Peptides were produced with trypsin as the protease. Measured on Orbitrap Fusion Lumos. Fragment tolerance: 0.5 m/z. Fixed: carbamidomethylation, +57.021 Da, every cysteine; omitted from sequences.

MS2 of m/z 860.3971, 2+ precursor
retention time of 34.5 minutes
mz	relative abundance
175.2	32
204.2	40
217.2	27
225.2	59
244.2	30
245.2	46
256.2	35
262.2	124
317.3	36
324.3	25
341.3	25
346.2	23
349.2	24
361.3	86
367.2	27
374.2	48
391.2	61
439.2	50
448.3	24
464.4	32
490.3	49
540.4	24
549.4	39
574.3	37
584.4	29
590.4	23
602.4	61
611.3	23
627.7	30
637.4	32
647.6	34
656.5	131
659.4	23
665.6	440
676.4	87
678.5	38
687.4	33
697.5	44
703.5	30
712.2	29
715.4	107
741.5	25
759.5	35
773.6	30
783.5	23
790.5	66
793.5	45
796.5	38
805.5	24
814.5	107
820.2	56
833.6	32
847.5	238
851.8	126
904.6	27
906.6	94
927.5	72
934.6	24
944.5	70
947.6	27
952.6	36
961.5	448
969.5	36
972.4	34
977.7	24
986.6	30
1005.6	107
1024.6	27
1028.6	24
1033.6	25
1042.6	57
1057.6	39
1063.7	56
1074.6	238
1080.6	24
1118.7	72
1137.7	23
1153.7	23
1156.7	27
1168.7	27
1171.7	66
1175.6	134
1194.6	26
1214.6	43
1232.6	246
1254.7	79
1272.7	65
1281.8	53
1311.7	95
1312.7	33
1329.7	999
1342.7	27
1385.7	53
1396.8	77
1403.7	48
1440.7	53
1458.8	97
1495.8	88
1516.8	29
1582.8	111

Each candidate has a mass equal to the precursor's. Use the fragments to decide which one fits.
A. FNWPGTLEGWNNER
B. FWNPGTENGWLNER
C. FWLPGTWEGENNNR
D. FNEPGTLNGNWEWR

The answer is FNEPGTLNGNWEWR, option D.

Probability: 99%
Assignments:
1329.7 → y11
961.5 → y7
665.6 → y11 2+
1232.6 → y10
847.5 → y6
1074.6 → y8
1175.6 → y9
656.5 → y11-H2O 2+
851.8 → precursor-H2O 2+
262.2 → b2
1458.8 → y12
1311.7 → y11-H2O
676.4 → y4
361.3 → y2
944.5 → y7-NH3
790.5 → y5
391.2 → b3
1440.7 → y12-H2O
490.3 → y3
374.2 → b3-NH3
245.2 → b2-NH3
1214.6 → y10-H2O
1057.6 → y8-NH3
759.5 → b7
175.2 → y1
244.2 → b2-H2O
1342.7 → b12-NH3
659.4 → y4-NH3